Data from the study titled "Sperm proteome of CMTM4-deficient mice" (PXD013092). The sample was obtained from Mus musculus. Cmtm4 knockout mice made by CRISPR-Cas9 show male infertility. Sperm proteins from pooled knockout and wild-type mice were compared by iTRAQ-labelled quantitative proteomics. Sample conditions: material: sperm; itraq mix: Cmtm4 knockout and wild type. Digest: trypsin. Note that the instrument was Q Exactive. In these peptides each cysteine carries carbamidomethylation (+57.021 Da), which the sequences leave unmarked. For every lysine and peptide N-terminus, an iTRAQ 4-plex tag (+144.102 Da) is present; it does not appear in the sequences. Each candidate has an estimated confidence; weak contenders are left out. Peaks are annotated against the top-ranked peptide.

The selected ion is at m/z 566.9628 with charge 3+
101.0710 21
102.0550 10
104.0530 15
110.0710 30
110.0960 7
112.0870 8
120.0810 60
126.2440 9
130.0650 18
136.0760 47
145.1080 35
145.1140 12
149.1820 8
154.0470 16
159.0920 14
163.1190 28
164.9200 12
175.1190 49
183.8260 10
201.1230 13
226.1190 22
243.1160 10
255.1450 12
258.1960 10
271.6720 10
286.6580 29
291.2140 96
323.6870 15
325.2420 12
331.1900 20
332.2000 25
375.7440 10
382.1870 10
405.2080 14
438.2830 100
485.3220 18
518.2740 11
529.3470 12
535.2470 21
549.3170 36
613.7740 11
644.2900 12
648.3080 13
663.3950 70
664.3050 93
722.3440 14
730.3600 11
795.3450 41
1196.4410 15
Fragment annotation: 291.2140 y1 +K, 438.2830 y2 +F, 663.3950 y4 +PQ, 332.2000 y4²⁺, 331.1900 b1 +W, 664.3050 b3 +WM[Oxidation], 795.3450 b4 +M, 549.3170 y3-NH3, 323.6870 y4-NH3²⁺, 226.1190 int QP, 101.0710 imm(Q), 104.0530 imm(M), 120.0810 imm(F), 159.0920 imm(W), 145.1080 tag ion
Peptide candidates:
1) WWM[Oxidation]MLQPQFK | more likely than not
2) WWMM[Oxidation]LQPQFK | less likely
The fragments leave the site open.
Protein match: CMP-N-acetylneuraminate-beta-galactosamide-alpha-2,3-sialyltransferase 2 (St3gal2, Q11204)
Position in protein: 111-120
Taxon: Mus musculus
Precursor neutral mass: 1697.867 Da